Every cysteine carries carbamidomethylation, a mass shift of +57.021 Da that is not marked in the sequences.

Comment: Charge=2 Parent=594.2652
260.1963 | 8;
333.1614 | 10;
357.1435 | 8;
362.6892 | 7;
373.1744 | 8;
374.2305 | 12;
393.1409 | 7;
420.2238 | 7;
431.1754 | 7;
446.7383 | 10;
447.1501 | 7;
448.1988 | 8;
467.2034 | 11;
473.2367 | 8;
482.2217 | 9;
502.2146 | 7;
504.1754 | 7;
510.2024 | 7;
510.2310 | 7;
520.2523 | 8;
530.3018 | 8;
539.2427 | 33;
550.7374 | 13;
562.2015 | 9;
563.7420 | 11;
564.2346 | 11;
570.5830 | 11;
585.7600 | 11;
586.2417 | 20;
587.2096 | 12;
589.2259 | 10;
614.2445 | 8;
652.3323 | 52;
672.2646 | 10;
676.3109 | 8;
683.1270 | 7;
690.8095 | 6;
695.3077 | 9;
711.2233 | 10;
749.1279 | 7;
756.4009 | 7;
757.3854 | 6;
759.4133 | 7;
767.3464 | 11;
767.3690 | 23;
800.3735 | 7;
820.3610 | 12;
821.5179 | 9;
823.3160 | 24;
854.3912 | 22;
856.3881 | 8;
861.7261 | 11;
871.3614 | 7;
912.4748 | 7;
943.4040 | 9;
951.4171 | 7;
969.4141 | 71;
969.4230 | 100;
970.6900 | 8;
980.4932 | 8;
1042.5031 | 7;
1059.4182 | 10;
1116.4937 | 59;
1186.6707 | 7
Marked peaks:
482.2217  y4
539.2427  y5 +G
652.3323  y6 +L
767.3464  y7 +D
854.3912  y8 +S
969.4141  y9 +D
1116.4937  y10 +F
951.4171  y9-H2O
585.7600  precursor-NH3++
393.1409  int(GGYD)
431.1754  int(DSDL)
Likeliest peptide: AFDSDLGGYDK
ID confidence: 99%
Competing matches: n/a
PTMs: none
Elemental formula: C52H74N12O20
Calculated monoisotopic mass: 1186.5142 Da
Intensity explained: 33%
Bonds covered: 7 of 10
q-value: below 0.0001
Protein match: Superoxide dismutase (BruAb1_0588, Q57EG8)
Organism: Brucella abortus
Neutral mass: 1186.516 Da
Order taken from the database: G8-K11

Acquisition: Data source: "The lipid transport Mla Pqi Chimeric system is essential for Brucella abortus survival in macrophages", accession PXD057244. Sample origin: Brucella abortus. Recorded for this sample: material: cell lysate; extract: Strep-tag affinity pull-down of MpcA (MagStrep XT beads). Proteolysis: trypsin. Spectra were acquired on timsTOF Pro.